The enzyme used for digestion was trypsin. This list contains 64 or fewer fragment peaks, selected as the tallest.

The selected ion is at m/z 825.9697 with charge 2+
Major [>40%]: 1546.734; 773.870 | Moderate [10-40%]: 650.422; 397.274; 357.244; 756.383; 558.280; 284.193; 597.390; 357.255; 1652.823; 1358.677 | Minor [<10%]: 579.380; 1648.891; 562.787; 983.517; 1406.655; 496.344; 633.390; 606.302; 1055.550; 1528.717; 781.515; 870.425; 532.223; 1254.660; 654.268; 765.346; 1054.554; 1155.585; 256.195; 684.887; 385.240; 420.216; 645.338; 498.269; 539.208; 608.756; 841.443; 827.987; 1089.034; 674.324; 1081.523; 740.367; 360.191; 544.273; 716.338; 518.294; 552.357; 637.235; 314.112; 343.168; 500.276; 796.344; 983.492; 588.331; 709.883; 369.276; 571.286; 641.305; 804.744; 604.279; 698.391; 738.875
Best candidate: (+57.02)-LILVTAINPTPAGEGK (likely, 75%); else another sequence or form (long shot, 25%)
Neutral mass: 1649.925 Da
Fragment assignments:
256.195 → a2
284.193 → b2
369.276 → a3
385.240 → int LVTA
397.274 → b3
496.344 → b4
558.280 → y6
579.380 → b5-H2O
597.390 → b5
650.422 → b6-H2O
756.383 → y8
781.515 → b7
870.425 → y9
983.517 → y10
1054.554 → y11
1055.550 → y11 iso1
1155.585 → y12
1254.660 → y13